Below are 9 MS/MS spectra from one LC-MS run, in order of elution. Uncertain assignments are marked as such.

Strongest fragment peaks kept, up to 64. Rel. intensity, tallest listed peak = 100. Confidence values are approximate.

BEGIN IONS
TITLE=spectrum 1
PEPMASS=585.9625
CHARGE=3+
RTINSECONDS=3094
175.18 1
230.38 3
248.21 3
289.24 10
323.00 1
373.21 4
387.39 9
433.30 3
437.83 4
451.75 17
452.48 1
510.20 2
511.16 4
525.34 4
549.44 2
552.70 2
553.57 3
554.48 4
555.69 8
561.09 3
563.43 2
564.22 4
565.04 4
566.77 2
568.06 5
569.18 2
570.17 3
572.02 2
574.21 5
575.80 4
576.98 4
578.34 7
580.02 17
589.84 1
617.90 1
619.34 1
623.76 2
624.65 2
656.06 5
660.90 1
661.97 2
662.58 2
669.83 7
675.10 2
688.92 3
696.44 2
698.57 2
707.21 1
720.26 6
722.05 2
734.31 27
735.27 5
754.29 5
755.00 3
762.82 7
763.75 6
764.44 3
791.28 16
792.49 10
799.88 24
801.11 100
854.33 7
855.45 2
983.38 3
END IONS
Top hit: [TMT6plex]-GK[TMT6plex]Q[Deamidated]EFEC[Carbamidomethyl]EGGR (confidence 0.98)
Modified residues: a TMT 6/10/11-plex tag on the N-terminus, a TMT 6/10/11-plex tag on K2, deamidation on Q3 and carbamidomethylation on C7; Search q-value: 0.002; Taxon: Paratrimastix pyriformis; Order not fixed by the main ion series: G1-Q3, C7-E8
Peak labels:
y3: 289.24
b3++: 387.39
b4++: 451.75
b5++: 525.34
y5: 578.34
precursor-H2O+++: 580.02
b8++: 734.31
b10++: 791.28
y7: 854.33
y7 iso1: 855.45
y8: 983.38

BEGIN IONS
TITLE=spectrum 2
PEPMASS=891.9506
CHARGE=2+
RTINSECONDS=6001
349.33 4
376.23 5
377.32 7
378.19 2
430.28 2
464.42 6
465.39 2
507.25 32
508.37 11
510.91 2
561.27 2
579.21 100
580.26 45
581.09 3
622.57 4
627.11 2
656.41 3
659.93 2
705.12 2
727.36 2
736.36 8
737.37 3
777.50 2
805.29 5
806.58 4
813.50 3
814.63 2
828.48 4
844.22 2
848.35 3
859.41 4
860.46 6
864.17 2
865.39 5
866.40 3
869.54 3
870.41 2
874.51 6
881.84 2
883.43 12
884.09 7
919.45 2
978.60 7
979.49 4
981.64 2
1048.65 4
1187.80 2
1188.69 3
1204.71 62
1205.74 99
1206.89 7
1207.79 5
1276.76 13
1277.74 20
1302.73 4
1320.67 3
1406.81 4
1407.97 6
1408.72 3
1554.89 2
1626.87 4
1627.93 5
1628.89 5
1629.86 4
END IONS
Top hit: [TMT6plex]-FSDPEIQ[Deamidated]NDMK[TMT6plex] (confidence 0.50) or [TMT6plex]-FSDPEIQN[Deamidated]DMK[TMT6plex] (confidence 0.50)
The site of the modification is ambiguous.
Peak labels (best match):
a1: 349.33
y1: 376.23
b1: 377.32
b1 iso1: 378.19
b2: 464.42
b2 iso1: 465.39
y2: 507.25
y2 iso1: 508.37
b3-H2O: 561.27
b3: 579.21
b3 iso1: 580.26
y4: 736.36
y4 iso1: 737.37
a5: 777.50
b5: 805.29
y5-NH3: 848.35
y5: 865.39
y5 iso1: 866.40
y6: 978.60
y6 iso1: 979.49
y8: 1204.71
b9: 1276.76
y9-NH3: 1302.73
y10: 1406.81

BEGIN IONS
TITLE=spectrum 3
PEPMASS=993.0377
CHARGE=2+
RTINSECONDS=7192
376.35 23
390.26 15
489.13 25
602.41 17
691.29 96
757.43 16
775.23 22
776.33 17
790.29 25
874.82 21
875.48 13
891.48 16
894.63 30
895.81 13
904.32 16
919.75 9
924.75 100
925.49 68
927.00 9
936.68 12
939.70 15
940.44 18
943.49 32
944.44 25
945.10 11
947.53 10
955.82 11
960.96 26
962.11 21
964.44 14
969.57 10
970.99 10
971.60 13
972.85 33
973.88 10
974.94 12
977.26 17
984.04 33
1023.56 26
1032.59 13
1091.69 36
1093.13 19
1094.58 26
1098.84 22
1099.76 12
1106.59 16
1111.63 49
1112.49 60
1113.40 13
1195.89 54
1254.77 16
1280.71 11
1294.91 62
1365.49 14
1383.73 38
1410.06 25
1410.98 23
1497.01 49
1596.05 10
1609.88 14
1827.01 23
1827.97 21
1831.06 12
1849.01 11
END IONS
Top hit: [TMT6plex]-C[Carbamidomethyl]VSDVTAEYQ[Deamidated]LLK[TMT6plex] (confidence 0.99)
Modified residues: a TMT 6/10/11-plex tag on the N-terminus, carbamidomethylation on C1, deamidation on Q10 and a TMT 6/10/11-plex tag on K13; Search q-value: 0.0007; Taxon: Paratrimastix pyriformis; Order not fixed by the main ion series: none
Peak labels:
y1: 376.35
b1: 390.26
b2 or y2: 489.13
y3: 602.41
b4: 691.29
b5: 790.29
b6: 891.48
y5: 894.63
y5 iso1: 895.81
precursor-H2O++: 984.04
y6: 1023.56
b8: 1091.69
y7: 1094.58
y8: 1195.89
b9: 1254.77
y9: 1294.91
b10: 1383.73
y10: 1410.06
y10 iso1: 1410.98
y11: 1497.01
y12: 1596.05
b12: 1609.88

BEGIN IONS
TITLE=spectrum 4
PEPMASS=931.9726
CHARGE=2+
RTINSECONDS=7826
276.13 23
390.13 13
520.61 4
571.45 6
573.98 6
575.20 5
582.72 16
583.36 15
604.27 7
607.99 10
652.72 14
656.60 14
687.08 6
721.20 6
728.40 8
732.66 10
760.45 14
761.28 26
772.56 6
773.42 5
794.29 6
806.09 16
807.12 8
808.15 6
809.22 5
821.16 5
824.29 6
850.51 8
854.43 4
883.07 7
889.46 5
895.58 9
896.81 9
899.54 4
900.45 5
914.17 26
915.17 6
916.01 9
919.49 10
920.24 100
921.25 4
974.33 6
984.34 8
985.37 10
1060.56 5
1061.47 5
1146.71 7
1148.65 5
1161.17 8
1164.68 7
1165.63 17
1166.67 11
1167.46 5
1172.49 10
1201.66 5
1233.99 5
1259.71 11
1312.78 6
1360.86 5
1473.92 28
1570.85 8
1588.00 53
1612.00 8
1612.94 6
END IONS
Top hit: [TMT6plex]-GITASTDVGDITLNPC[Carbamidomethyl] (confidence 0.90)
Modified residues: a TMT 6/10/11-plex tag on the N-terminus and carbamidomethylation on C16; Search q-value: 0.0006; Taxon: Paratrimastix pyriformis; Order not fixed by the main ion series: G1-T6, D7-V8, G9-D10, P15-C16
Peak labels:
y2: 276.13
y3: 390.13
y5: 604.27
b6: 760.45
y8: 889.46
b10: 1146.71
b11: 1259.71
b12: 1360.86
b13: 1473.92
b14-NH3: 1570.85
b14: 1588.00

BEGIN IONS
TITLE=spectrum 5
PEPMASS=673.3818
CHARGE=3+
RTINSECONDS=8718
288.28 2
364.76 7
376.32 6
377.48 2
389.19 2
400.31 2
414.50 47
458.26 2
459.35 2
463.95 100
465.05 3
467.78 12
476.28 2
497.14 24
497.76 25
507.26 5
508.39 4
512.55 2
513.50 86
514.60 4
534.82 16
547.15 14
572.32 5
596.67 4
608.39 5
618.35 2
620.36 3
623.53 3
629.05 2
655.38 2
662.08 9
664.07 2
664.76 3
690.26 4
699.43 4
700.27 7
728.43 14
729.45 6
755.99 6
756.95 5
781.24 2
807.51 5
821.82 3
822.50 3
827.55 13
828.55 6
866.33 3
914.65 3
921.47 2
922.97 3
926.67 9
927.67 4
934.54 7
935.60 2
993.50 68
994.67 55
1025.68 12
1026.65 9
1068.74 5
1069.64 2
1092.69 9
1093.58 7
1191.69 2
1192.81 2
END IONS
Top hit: [TMT6plex]-ASALVGVVVPDYC[Carbamidomethyl]GLLR (confidence 0.99)
Modified residues: a TMT 6/10/11-plex tag on the N-terminus and carbamidomethylation on C13; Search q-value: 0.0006; Taxon: Paratrimastix pyriformis; Order not fixed by the main ion series: A1-L4, V5-G6, P10-Y12, G14-L15, L16-R17
Peak labels:
y2: 288.28
b7++: 414.50
y4: 458.26
b8++: 463.95
y8++: 497.14
b9++: 513.50
y9++: 547.15
b4: 572.32
y5: 618.35
b6: 728.43
b6 iso1: 729.45
b7: 827.55
b7 iso1: 828.55
b8: 926.67
b8 iso1: 927.67
y8: 993.50
y8 iso1: 994.67
b9: 1025.68
b9 iso1: 1026.65
y9: 1092.69
y9 iso1: 1093.58
y10: 1191.69

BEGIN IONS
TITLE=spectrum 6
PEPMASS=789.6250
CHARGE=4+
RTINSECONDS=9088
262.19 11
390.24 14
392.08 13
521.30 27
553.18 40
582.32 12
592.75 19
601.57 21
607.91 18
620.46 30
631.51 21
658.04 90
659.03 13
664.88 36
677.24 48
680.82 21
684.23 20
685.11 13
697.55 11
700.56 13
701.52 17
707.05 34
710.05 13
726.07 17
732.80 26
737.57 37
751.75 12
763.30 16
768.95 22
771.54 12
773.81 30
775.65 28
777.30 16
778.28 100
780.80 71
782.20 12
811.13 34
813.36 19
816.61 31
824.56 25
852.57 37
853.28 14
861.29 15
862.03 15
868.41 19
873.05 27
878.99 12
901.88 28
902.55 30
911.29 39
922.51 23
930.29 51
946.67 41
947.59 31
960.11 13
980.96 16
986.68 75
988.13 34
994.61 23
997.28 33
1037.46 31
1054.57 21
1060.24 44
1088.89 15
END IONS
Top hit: [TMT6plex]-LFEFNEHDVLFTVATDSM[Oxidation]EMYQSR via the M+1 peak (confidence 0.95) or [TMT6plex]-LFEFNEHDVLFTVATDSMEM[Oxidation]YQSR via the M+1 peak (confidence 0.05)
The site of the modification is ambiguous.
Modified residues: a TMT 6/10/11-plex tag on the N-terminus and oxidation on M18; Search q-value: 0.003; Taxon: Paratrimastix pyriformis; Order not fixed by the main ion series: L1-D8, S17-M18, S23-R24
Peak labels (best match):
y2: 262.19
y3: 390.24
y4: 553.18
b8++: 631.51
b9++: 680.82
y5: 684.23
b10++: 737.57
b11++: 811.13
y6: 813.36
b12++: 861.29
b13++: 911.29
b14++: 946.67
b15++: 997.28
b16++: 1054.57

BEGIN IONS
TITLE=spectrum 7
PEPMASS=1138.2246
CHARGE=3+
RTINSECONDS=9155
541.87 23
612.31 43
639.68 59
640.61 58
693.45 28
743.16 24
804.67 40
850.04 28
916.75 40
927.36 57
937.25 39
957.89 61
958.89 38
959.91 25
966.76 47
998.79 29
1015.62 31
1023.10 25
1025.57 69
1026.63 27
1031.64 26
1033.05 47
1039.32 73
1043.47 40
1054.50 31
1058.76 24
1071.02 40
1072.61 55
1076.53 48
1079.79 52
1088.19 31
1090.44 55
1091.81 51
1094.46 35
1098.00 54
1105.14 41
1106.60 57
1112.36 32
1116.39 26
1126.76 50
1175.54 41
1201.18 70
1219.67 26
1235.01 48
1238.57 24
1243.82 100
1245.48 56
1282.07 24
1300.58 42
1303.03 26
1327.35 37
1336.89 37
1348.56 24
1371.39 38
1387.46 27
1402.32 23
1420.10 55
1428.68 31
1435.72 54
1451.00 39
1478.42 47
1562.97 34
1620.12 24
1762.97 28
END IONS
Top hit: [TMT6plex]-EVPGYDHPVYFGEIEDFVYPIEGGGELR (confidence 0.85)
Modified residues: a TMT 6/10/11-plex tag on the N-terminus; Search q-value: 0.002; Taxon: Paratrimastix pyriformis; Order not fixed by the main ion series: E1-V2, P3-G4, Y5-I14, E15-D16, P20-I21, E22-E26
Peak labels:
b4: 612.31
b14++: 916.75
y9: 927.36
b16++: 1039.32
y10: 1090.44
b17++: 1112.36
b19++: 1243.82
b21++: 1348.56
y26++: 1478.42
b26++: 1562.97
b27++: 1620.12

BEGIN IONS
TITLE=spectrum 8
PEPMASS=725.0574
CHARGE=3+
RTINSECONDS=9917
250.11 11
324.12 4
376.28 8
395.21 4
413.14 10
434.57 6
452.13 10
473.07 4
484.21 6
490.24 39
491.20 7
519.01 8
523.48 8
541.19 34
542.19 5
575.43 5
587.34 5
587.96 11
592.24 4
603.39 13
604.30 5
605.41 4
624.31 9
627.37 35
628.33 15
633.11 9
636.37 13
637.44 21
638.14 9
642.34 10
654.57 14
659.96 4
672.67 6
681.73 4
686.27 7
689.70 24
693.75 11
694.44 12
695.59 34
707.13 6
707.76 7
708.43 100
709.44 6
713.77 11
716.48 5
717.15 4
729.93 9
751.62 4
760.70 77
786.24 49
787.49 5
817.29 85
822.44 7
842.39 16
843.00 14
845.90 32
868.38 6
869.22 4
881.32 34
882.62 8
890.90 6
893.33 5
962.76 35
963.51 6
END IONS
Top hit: [TMT6plex]-ALAAAPGSPALDLAALGAYC[Carbamidomethyl]A (confidence 0.90)
Modified residues: a TMT 6/10/11-plex tag on the N-terminus and carbamidomethylation on C20; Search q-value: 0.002; Taxon: Paratrimastix pyriformis; Order not fixed by the main ion series: A1-A5, P6-S8, P9-A10, C20-A21
Peak labels:
y2: 250.11
y3-H2O: 395.21
y3: 413.14
y4: 484.21
b10++: 519.01
y5: 541.19
y5 iso1: 542.19
b11++: 575.43
b5: 627.37
b5 iso1: 628.33
b12++: 633.11
y6-H2O: 636.37
b13++: 689.70
b15++: 760.70
b16++: 817.29
b17++: 845.90
b8: 868.38
b18++: 881.32
b19++: 962.76

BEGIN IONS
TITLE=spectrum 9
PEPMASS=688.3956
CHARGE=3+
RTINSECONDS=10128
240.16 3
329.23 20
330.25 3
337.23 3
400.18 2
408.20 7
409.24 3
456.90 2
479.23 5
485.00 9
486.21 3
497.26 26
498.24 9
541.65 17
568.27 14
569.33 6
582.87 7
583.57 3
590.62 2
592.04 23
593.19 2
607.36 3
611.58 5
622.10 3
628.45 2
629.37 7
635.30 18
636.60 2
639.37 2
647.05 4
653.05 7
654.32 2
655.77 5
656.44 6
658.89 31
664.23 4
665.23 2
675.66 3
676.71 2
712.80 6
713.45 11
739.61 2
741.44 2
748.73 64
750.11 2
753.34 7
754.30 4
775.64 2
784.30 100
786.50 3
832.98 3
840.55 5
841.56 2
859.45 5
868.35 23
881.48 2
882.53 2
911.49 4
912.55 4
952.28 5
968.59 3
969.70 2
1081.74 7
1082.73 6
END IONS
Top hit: [TMT6plex]-VALDIVAGLTQGGAAPAPAAA (confidence 0.90)
Modified residues: a TMT 6/10/11-plex tag on the N-terminus; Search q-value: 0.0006; Taxon: Paratrimastix pyriformis; Order not fixed by the main ion series: V1-I5, P16-A17, P18-A21
Peak labels:
b1 or y4: 329.23
y6-H2O: 479.23
b8++: 485.00
y6: 497.26
y6 iso1: 498.24
b9++: 541.65
y7: 568.27
y7 iso1: 569.33
b10-H2O++: 582.87
b10++: 592.04
y8: 639.37
b5: 741.44
b14++: 748.73
y10: 753.34
y10 iso1: 754.30
b15++: 784.30
b6: 840.55
b6 iso1: 841.56
b17++: 868.35
y11: 881.48
y11 iso1: 882.53
b7: 911.49
b8: 968.59
b8 iso1: 969.70
b9: 1081.74

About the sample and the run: The sample originates from Paratrimastix pyriformis. Experimental condition: material: cells; tmt channels: differential centrifugation subcellular fractions (LOPIT). Digestion of the proteins employed trypsin. Mass spectrometer Orbitrap Fusion, fragmentation CID. Fragment tolerance: 0.5 m/z.